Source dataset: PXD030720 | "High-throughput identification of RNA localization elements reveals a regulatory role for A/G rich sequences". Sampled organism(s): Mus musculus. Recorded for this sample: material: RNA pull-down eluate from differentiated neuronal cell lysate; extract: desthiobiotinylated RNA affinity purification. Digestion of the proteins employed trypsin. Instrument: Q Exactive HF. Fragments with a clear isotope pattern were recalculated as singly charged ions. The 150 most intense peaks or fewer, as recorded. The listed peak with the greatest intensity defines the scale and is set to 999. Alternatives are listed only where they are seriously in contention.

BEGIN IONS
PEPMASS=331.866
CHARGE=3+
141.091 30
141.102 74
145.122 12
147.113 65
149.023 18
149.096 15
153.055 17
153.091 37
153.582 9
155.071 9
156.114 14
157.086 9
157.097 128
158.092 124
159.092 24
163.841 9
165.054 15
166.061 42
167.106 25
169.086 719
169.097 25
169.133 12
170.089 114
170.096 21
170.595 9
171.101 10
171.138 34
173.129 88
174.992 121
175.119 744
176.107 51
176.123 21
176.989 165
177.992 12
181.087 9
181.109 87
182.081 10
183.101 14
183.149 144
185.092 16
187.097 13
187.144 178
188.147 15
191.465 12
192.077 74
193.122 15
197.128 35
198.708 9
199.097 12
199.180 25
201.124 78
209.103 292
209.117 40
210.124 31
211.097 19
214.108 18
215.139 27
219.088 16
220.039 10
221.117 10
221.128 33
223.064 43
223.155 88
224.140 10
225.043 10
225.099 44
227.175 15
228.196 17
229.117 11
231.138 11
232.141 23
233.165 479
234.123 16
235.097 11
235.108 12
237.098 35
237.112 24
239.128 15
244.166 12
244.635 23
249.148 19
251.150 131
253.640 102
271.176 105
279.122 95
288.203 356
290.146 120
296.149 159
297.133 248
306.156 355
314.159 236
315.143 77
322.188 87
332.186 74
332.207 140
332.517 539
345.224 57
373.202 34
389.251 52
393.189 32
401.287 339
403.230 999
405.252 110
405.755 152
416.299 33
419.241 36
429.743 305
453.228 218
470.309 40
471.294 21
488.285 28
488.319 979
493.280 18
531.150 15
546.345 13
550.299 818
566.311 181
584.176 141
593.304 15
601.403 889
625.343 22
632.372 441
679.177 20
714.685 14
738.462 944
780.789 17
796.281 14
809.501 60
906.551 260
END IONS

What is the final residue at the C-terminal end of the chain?
R (arginine).

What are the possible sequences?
{"SPAHLSLIR": "99%"}

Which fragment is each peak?
157.097 a2; 158.092 y1-NH3; 175.119 y1; 176.123 y1 isotope; 185.092 b2; 244.635 b5-H2O 2+; 253.640 b5 2+; 271.176 y2-NH3; 288.203 y2; 306.156 int PAH; 322.188 int AHL; 393.189 b4; 401.287 y3; 405.252 y7 2+; 419.241 int PAHL; 470.309 y4-H2O; 471.294 y4-NH3; 488.319 y4; 593.304 b6; 601.403 y5; 738.462 y6; 809.501 y7; 906.551 y8